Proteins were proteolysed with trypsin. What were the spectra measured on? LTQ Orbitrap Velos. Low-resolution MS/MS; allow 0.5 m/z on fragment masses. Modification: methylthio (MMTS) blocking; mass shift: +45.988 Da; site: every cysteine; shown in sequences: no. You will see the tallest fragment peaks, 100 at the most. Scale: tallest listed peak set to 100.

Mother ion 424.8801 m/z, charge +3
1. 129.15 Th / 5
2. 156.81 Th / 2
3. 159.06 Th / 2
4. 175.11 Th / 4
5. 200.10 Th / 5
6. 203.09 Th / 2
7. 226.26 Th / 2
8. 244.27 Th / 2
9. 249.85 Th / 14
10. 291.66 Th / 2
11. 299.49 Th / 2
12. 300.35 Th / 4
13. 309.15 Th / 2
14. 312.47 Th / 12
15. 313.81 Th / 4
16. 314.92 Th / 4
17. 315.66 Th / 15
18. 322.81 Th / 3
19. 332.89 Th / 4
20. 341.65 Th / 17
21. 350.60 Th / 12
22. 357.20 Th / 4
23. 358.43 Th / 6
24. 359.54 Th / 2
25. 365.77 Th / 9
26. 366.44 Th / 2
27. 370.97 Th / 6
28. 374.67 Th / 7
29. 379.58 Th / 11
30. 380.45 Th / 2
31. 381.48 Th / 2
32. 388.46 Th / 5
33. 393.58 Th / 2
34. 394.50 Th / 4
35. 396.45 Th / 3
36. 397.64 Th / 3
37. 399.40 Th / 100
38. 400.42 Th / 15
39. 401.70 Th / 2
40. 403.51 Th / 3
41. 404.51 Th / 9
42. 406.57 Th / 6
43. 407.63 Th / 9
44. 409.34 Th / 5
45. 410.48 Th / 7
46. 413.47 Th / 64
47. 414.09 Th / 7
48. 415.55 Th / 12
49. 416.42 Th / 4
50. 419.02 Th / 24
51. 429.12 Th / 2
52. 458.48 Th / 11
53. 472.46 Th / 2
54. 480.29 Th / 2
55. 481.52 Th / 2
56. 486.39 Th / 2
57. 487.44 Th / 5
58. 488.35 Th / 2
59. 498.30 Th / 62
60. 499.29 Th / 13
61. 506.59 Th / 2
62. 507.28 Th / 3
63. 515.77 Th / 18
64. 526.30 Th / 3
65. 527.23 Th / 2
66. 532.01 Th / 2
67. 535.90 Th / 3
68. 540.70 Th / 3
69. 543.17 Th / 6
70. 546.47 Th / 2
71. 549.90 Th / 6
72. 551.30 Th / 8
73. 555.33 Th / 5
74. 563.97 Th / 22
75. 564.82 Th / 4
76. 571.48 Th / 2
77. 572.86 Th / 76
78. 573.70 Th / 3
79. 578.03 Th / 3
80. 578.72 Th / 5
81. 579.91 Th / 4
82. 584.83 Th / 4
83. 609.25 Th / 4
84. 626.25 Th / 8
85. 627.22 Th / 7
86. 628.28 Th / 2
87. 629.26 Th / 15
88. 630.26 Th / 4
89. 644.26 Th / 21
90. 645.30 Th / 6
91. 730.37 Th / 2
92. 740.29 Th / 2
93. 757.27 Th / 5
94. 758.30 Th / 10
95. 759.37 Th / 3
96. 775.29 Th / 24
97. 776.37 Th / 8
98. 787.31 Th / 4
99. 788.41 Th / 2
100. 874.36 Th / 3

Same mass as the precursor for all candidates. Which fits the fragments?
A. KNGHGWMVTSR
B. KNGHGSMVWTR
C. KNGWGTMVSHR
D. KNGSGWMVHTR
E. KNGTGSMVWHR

Chosen: C (KNGWGTMVSHR).

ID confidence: very strong, 99%
Assignments: y3 (399.40), y10++ (572.86), y4 (498.30), p-H2O+++ (419.02), b7 (775.29), y10-H2O++ (563.97), b6 (644.26), y9++ (515.77), y3 M+1 (400.42), y5 (629.26), y4++ (249.85), y4 M+1 (499.29), b7-NH3 (758.30), y6++ (365.77), b7 M+1 (776.37), b6-H2O (626.25), b5 (543.17), b6 M+1 (645.30), y7 (787.31), y1 (175.11), y5 M+1 (630.26), b8 (874.36), b7-NH3 M+1 (759.37), y7 M+1 (788.41), y6 (730.37), imm W (159.06)